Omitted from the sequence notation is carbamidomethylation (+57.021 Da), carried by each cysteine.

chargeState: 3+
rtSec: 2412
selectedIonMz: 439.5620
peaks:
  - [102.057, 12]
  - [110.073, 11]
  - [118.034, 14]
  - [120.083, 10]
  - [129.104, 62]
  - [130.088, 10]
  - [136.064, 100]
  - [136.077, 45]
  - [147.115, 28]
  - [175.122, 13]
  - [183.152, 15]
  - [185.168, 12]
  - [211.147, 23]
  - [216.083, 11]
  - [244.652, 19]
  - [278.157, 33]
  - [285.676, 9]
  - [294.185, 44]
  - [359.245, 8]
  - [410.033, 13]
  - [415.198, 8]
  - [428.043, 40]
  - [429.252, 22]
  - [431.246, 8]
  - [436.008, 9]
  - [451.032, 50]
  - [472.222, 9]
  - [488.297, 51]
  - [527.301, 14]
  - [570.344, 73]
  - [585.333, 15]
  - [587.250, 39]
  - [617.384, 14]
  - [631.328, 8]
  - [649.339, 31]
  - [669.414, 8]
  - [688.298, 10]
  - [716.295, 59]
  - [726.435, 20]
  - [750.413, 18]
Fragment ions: 147.115: y1+ +K | 278.157: y2+ +M | 488.297: y4+ +PI | 244.652: y4++ | 415.198: b3+ +REE | 472.222: b4+ +G | 587.250: b5+ +D | 716.295: b6+ +E | 129.104: y1-H2O+ | 130.088: y1-NH3+ | 688.298: a6+ | 102.057: immonium E
Proposed peptide: REEGDELPIMK [0.99]
Modifications: none
Theoretical neutral mass: 1315.6442 Da
Error: +15.1 ppm
Explained intensity: 34%
Bonds covered: 7 of 10
Protein: Fe-S cluster assembly ATPase SufC (sufC, A0A291KH10)
Position in protein: 111-121
Organism: Brochothrix thermosphacta

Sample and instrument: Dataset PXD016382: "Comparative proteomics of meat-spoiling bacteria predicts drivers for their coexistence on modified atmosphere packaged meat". Sample details: material: bacterial cells; medium: meat simulation medium; time: exponential growth phase. The proteins underwent trypsin digestion. Mass spectrometer Q Exactive HF-X, fragmentation HCD.